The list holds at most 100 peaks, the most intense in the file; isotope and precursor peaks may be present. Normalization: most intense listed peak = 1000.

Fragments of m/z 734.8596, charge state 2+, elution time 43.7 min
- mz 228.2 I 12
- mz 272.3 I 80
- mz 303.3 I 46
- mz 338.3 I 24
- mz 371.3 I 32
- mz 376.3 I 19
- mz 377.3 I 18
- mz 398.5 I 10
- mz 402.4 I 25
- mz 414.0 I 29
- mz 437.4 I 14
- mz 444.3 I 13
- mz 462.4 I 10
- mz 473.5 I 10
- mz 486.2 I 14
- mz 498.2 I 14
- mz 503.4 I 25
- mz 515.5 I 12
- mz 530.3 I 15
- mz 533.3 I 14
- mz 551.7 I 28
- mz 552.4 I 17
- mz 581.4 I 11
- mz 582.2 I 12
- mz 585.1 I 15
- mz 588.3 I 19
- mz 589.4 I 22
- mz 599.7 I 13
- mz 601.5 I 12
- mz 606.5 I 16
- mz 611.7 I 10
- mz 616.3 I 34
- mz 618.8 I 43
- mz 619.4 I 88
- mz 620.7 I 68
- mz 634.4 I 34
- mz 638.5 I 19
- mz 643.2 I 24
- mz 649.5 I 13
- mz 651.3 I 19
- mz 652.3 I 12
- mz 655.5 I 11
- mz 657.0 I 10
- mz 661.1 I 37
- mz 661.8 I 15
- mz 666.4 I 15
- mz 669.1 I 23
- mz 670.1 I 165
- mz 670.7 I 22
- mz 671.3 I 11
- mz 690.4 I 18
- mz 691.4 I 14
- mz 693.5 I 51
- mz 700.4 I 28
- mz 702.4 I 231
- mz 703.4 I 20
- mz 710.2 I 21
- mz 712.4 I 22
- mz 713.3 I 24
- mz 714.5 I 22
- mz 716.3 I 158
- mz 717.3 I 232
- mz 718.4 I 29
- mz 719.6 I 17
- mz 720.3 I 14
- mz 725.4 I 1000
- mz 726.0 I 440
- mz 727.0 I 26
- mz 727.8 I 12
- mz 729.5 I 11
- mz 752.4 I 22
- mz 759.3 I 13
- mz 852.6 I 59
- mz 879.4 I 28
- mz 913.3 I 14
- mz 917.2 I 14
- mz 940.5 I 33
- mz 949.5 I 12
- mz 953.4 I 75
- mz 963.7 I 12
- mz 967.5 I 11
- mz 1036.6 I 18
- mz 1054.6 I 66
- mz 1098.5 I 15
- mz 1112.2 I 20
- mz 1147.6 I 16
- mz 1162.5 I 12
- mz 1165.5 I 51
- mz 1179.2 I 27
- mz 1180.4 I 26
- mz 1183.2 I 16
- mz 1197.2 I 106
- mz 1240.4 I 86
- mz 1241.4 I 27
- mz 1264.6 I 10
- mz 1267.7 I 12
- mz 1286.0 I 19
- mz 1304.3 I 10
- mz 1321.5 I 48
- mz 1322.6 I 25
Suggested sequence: EVVNSSTYSMVPR 0.95
PTMs: none
Calculated monoisotopic mass: 1467.7028 Da
Mass error: +1.3 ppm
Intensity explained: 42%
Bonds covered: 8 of 12
Protein: Vancomycin resistance protein YoaR, contains peptidoglycan-binding and VanW domains (SAMN02745229_00798, A0A1M5UZT2)
Location: 429-441
Organism: Butyrivibrio fibrisolvens
Precursor neutral mass: 1467.705 Da
Fragment annotation: 272.3 -> y2, 371.3 -> y3, 589.4 -> y5, 616.3 -> b6, 670.1 -> y12^2, 700.4 -> b7-NH3, 717.3 -> b7, 718.4 -> b7 isotope, 725.4 -> p-H2O^2, 752.4 -> y6, 940.5 -> y8, 1197.2 -> b11, 1240.4 -> y11, 1241.4 -> y11 isotope

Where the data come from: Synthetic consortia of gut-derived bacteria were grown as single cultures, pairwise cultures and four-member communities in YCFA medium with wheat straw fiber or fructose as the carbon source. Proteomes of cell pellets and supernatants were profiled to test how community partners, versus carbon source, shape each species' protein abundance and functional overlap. Cell pellets sonicated, proteins separated by SDS-PAGE with in-gel digestion, or S-Trap plus basic pH reversed-phase fractionation for pairwise pellets; supernatants enriched with StrataClean beads then gel. C18 nanoLC, CID data-dependent MS/MS on LTQ Orbitrap, Velos Pro or Elite. Sample details: medium: YCFA medium. Cleaved with trypsin. Spectra were acquired by CID fragmentation. Fragments were measured at unit resolution, so match them within 0.5 m/z.